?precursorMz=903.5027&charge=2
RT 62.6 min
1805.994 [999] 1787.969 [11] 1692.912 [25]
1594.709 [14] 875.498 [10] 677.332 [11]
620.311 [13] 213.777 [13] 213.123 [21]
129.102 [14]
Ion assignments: precursor at 1805.994
Interpretation: [Gln->pyro-Glu]-QQEQLRALQGRQAALL
Estimated confidence: possible, 60%
Also possible: KGVFELLSGWRRTKE, unlikely, 5%
Precursor neutral mass: 1804.991 Da

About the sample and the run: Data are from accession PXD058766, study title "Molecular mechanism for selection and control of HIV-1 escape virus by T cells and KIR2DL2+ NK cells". Species listed for the study: Homo sapiens and Human immunodeficiency virus 1. Sample details: strain: CD4.221-C*12:02; material: B lymphoblastoid cells; treatment: HIV-1 NL4-3 PolV472A infection; genotype: virus Pol V472A mutant; time: 3 days post infection; extract: HLA class I peptides (W6/32 immunoprecipitation); fraction: odd fraction pool. Keep in mind that nobody digested this sample with a protease before measuring it. The peptides were measured on Q Exactive HF.